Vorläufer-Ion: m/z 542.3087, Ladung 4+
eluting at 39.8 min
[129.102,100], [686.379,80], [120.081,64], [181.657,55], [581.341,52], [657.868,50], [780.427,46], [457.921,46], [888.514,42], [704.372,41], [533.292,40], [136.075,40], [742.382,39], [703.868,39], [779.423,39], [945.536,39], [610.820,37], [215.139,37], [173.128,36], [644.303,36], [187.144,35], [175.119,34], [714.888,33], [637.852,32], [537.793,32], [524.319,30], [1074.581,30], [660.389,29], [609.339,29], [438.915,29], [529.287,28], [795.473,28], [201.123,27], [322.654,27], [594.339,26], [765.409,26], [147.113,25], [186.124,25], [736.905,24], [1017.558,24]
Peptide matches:
1. LKGPQITGPSLEGD[+57.0215]LGLKGTK, probability 45%
2. LKGPQITGPSLEGDLGLK[+57.0215]GTK, probability 20%
3. LKGPQITGPSLE[+57.0215]GDLGLKGTK, probability 10%
Positional isomers that this scan does not fully resolve.
Ion assignments, taking the likeliest candidate:
  129.102 y(1)-H2O
  686.379 y(13)++
  457.921 y(13)+++
  888.514 y(8)
  945.536 y(9)
  714.888 y(14)++
  637.852 y(12)++
  537.793 y(10)++
  524.319 b(5)
  1074.581 y(10)
  795.473 b(8)
  594.339 y(11)++
  765.409 y(15)++
  147.113 y(1)

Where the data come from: The origin of the sample is Mus musculus. Sample conditions: material: keratinocytes; genotype: Cre-inducible TurboID-MAP3K1 transgenic. Proteolysis: trypsin. How were the spectra acquired? On Orbitrap Eclipse, using HCD.